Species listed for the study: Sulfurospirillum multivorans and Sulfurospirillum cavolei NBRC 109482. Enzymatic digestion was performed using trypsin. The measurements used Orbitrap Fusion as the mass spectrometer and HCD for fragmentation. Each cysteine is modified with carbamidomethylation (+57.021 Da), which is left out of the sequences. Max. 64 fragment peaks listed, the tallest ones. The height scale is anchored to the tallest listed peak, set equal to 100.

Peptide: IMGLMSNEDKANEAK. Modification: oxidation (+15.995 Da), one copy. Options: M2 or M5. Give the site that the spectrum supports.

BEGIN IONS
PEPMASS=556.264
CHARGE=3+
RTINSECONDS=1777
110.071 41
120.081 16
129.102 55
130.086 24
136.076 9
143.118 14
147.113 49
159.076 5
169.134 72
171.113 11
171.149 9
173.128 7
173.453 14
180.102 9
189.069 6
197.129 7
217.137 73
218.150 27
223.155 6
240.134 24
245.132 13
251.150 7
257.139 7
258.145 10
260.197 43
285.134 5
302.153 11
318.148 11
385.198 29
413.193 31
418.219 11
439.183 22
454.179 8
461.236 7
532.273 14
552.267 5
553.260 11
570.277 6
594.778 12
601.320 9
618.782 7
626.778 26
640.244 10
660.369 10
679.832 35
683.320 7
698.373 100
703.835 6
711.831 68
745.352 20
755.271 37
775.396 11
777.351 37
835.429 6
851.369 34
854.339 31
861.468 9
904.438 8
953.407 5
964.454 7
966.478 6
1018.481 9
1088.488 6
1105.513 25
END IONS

site: M5 | peptide: IMGLM[+15.9949]SNEDKANEAK. b2 at 245.132, y11++ at 626.778 and y13++ at 711.831: consistent with M5, not with M2.

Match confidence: 0.99
Annotation:
129.102: y1-H2O
130.086: y1-NH3
147.113: y1
217.137: a2
218.150: y2
245.132: b2
302.153: b3
318.148: int. GLM[+15.9949]
461.236: y4
532.273: y5
553.260: y10++
594.778: b11-H2O++
626.778: y11++
660.369: y6
679.832: y13-CH4SO++
683.320: y12++
711.831: y13++
745.352: y14-CH4SO++
775.396: y7
777.351: y14++
904.438: y8
1018.481: y9
1088.488: y10-NH3
1105.513: y10